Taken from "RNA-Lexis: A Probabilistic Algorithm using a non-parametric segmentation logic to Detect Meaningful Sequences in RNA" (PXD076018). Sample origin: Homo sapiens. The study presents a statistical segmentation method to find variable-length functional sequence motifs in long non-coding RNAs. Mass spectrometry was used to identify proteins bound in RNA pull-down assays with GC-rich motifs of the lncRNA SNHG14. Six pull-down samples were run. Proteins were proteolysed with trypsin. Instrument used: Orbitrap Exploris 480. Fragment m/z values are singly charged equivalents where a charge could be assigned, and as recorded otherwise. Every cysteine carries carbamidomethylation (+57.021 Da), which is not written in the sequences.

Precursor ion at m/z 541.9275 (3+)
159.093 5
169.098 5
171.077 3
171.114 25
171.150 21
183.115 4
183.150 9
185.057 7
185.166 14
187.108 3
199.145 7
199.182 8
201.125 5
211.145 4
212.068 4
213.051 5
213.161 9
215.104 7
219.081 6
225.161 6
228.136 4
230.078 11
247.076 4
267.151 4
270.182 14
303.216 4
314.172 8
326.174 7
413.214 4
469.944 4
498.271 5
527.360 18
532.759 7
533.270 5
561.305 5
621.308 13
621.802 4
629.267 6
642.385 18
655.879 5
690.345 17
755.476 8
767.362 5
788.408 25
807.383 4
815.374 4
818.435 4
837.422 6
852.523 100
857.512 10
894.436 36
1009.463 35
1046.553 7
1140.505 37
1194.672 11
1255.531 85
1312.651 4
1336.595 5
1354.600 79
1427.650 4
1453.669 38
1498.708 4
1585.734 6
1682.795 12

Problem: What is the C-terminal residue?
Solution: Lysine, i.e. K.

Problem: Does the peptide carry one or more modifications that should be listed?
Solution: No, nothing to report.

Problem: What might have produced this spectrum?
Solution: GLVVDMDGFEEERK
Chance of being right: 0.99

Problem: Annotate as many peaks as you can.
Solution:
171.11  b2
171.15  internal VV-CO
185.17  internal LV-CO
187.11  internal VD-CO
199.15  internal VV
213.16  internal LV
215.10  internal VD
219.08  internal DM-CO
247.08  internal DM
270.18  b3
303.22  y2
314.17  internal VVD
561.31  y4
690.35  y5
837.42  y6
894.44  y7
1009.46  y8
1140.51  y9
1255.53  y10
1336.60  y11-H2O
1354.60  y11
1453.67  y12